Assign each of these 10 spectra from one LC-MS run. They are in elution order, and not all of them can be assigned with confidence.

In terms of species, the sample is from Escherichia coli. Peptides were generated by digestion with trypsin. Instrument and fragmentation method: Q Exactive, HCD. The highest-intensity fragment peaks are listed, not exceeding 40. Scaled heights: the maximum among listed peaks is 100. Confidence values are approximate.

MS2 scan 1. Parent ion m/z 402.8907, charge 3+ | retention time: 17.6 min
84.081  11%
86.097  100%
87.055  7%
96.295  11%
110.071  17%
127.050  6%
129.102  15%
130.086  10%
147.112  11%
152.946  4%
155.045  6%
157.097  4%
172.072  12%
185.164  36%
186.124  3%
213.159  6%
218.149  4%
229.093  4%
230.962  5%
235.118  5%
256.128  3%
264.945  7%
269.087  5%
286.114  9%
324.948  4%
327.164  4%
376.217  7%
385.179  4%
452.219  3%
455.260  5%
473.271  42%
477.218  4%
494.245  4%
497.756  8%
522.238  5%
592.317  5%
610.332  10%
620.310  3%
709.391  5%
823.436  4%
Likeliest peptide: IVGNNVHPGTAK (99%)
Identified fragments: 86.10 (immonium L/I); 473.27 (y5); 185.16 (a2); 110.07 (immonium H); 129.10 (y1-H2O); 172.07 (int. GN); 147.11 (y1); 84.08 (immonium K-NH3); 610.33 (y6); 130.09 (y1-NH3); 286.11 (int. GNN); 497.76 (y10^2+); 87.06 (immonium N); 376.22 (y4); 213.16 (b2); 592.32 (y6-H2O); 235.12 (int. HP); 709.39 (y7); 455.26 (y5-H2O); 385.18 (int. VGNN); 823.44 (y8); 229.09 (int. NN); 218.15 (y2); 327.16 (int. PGTA); 157.10 (int. VG); 256.13 (int. PGT)

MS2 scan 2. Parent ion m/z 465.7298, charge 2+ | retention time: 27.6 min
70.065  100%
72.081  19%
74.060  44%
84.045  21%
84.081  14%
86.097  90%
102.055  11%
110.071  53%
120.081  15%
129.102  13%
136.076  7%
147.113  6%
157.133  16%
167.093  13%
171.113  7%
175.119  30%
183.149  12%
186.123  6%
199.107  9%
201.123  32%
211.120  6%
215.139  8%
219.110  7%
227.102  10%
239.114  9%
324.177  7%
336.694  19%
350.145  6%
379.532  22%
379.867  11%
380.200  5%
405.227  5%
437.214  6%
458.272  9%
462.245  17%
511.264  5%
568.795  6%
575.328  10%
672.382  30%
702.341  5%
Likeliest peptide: DLEDSPVR (90%)
Identified fragments: 70.07 (immonium P); 86.10 (immonium L/I); 201.12 (a2); 175.12 (y1); 84.05 (immonium E-H2O); 72.08 (immonium V); 102.06 (immonium E); 458.27 (y4); 702.34 (y6)

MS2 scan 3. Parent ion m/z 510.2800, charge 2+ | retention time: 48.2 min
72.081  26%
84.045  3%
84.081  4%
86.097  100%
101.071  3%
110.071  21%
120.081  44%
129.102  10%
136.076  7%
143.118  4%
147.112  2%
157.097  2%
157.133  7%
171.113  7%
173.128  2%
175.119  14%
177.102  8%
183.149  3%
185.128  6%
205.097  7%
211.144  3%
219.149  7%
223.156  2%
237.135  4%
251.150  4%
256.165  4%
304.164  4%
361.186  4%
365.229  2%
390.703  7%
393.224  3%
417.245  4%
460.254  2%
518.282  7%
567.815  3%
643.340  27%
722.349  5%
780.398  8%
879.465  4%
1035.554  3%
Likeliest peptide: LALSMTIDR (90%)
Identified fragments: 86.10 (immonium L/I); 175.12 (y1); 157.13 (a2); 185.13 (b2); 722.35 (y6)

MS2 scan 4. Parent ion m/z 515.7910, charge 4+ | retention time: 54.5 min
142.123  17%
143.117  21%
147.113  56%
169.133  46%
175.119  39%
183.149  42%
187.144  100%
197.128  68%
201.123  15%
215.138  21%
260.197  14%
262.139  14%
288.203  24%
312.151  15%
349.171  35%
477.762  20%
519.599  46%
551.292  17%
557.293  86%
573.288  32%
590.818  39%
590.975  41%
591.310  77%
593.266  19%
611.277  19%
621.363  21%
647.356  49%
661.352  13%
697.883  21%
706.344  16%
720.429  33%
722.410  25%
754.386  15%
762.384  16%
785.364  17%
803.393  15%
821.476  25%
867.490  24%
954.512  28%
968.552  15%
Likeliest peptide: IEHGSSLPISDLSTHIILK (60%)
Identified fragments: 187.14 (y3^2+); 147.11 (y1); 215.14 (a2); 611.28 (b6); 593.27 (b6-H2O); 706.34 (b7-H2O); 803.39 (b8-H2O); 260.20 (y2)

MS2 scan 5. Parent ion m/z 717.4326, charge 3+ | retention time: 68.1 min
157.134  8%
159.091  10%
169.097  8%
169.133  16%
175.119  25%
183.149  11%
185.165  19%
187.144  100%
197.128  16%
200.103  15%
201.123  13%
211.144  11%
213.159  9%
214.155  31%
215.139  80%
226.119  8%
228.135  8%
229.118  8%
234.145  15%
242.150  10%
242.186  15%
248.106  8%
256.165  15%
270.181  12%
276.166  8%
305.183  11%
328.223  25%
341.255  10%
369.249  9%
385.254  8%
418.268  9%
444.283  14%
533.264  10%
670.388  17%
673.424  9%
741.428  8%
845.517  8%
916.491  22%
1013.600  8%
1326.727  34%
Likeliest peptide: TLLVGVIKPESPATAAAILASK (90%)
Identified fragments: 187.14 (a2); 215.14 (b2); 1326.73 (y14); 328.22 (b3); 185.17 (int. LV-CO); 197.13 (b2-H2O); 234.15 (y2); 256.17 (int. VGV); 242.19 (int. IK); 201.12 (y4-NH3^2+); 270.18 (int. LVG); 305.18 (y3); 341.26 (int. VIK); 369.25 (int. LVGV); 213.16 (int. LV); 673.42 (y7); 418.27 (y4); 1013.60 (y11); 169.10 (int. PA); 845.52 (y9)

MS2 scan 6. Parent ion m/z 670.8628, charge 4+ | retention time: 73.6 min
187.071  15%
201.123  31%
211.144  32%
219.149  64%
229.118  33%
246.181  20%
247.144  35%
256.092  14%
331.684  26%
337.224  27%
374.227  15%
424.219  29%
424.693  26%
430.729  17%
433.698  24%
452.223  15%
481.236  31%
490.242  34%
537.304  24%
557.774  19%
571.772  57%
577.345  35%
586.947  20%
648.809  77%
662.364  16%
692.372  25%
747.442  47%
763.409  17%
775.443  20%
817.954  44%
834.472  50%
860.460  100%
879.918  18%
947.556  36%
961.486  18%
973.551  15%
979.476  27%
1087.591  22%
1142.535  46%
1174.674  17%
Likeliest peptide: HIGGHGYGSIYPGPIGAVISPLLGGYK (90%)
Identified fragments: 648.81 (b13^2+); 571.77 (b11^2+); 834.47 (y8); 747.44 (y7); 1142.54 (b11); 947.56 (y9); 490.24 (b10^2+); 211.14 (int. PI); 481.24 (b10-H2O^2+); 201.12 (int. SI); 424.22 (y4); 979.48 (b10); 424.69 (b9-H2O^2+); 433.70 (b9^2+); 537.30 (y5); 1174.67 (y12); 374.23 (y7^2+)

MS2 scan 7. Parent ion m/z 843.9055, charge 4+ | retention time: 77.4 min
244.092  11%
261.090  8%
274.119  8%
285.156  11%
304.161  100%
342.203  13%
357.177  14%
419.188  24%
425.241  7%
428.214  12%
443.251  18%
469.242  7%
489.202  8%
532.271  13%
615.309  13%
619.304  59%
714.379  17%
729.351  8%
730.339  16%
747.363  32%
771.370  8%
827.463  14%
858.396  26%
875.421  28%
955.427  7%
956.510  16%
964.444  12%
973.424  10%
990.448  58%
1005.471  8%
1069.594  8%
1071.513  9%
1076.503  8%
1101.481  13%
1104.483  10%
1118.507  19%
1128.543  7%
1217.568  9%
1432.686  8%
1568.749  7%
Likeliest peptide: TIIDIMEMYHALHVSWSNLQDQQSIDER (90%)
Identified fragments: 304.16 (y2); 619.30 (y5); 990.45 (y8); 747.36 (y6); 875.42 (y7); 858.40 (y7-NH3); 419.19 (y3); 1118.51 (y9); 443.25 (b4); 730.34 (y6-NH3); 357.18 (int. LQD); 532.27 (y4); 1101.48 (y9-NH3); 342.20 (int. IID); 244.09 (int. QD); 973.42 (y8-NH3); 1071.51 (b18^2+); 729.35 (y6-H2O); 274.12 (int. SW); 261.09 (int. ME); 489.20 (int. DIME); 425.24 (b4-H2O); 1568.75 (b13)

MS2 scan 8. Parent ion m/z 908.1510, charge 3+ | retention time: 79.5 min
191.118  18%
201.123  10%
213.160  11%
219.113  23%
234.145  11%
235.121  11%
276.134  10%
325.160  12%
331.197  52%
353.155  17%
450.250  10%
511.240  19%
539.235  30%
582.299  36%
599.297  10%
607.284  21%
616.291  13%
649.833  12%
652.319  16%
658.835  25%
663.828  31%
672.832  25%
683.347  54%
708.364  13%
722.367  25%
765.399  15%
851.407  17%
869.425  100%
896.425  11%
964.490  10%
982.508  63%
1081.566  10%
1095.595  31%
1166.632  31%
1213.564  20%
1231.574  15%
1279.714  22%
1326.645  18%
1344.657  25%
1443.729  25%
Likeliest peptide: FAGSPLGHEFTSLVLALLWTGGHPSK (99%)
Identified fragments: 869.43 (y8); 982.51 (y9); 683.35 (y7); 331.20 (y3); 582.30 (y6); 1095.60 (y10); 663.83 (b13-H2O^2+); 1166.63 (y11); 1344.66 (b13); 672.83 (b13^2+); 1443.73 (b14); 722.37 (b14^2+); 219.11 (b2); 1279.71 (y12); 607.28 (b12-H2O^2+); 1213.56 (b12-H2O); 191.12 (a2); 1326.65 (b13-H2O); 353.16 (int. TGGH); 1231.57 (b12); 616.29 (b12^2+); 234.15 (y2); 235.12 (int. HP); 896.43 (b9); 213.16 (int. LV); 276.13 (b3); 450.25 (y4-H2O); 201.12 (int. SL)

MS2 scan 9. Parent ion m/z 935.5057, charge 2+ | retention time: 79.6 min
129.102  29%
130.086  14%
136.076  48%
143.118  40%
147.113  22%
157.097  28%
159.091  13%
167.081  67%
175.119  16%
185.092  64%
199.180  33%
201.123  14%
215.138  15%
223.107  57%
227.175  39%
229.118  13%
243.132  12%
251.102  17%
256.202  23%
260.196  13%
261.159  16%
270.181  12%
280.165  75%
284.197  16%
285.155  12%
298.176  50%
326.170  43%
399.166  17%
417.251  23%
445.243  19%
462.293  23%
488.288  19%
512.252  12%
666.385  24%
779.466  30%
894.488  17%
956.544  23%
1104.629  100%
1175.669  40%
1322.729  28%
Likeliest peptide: SYPSLFAPLDLGFTTLK (99%)
Identified fragments: 1104.63 (y10); 280.17 (int. PSL-H2O); 223.11 (a2); 298.18 (int. PSL); 136.08 (immonium Y); 326.17 (int. PLD); 1175.67 (y11); 779.47 (y7); 129.10 (y1-H2O); 1322.73 (y12); 666.39 (y6); 462.29 (y4); 147.11 (y1); 445.24 (int. PSLF); 894.49 (y8); 251.10 (b2); 130.09 (y1-NH3); 260.20 (y2)

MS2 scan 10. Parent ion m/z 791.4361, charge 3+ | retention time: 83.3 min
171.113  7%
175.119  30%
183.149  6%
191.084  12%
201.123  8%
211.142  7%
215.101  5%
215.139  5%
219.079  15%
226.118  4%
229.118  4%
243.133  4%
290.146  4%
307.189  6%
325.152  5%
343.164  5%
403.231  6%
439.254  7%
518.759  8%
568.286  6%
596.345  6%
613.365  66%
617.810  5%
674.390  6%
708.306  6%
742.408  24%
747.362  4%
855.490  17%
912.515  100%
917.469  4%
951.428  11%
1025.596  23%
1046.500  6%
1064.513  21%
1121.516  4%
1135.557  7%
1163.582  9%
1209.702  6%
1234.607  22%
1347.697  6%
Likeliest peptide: SMVDQFDKLVALLGIEPLLDR (99%)
Identified fragments: 912.52 (y8); 613.37 (y5); 175.12 (y1); 742.41 (y6); 1025.60 (y9); 1234.61 (b11); 1064.51 (b9); 855.49 (y7); 219.08 (b2); 191.08 (a2); 951.43 (b8); 1163.58 (b10); 201.12 (int. LD-CO); 439.25 (int. PLLD); 211.14 (int. PL); 171.11 (int. VA); 403.23 (y3); 1046.50 (b9-H2O); 1209.70 (y11); 307.19 (y5^2+); 596.35 (y5-NH3); 708.31 (b6); 183.15 (int. PL-CO); 1347.70 (b12); 343.16 (int. VDQ); 617.81 (b11^2+); 215.10 (int. VD); 215.14 (int. IE-CO); 229.12 (int. LD); 243.13 (int. IE); 290.15 (y2)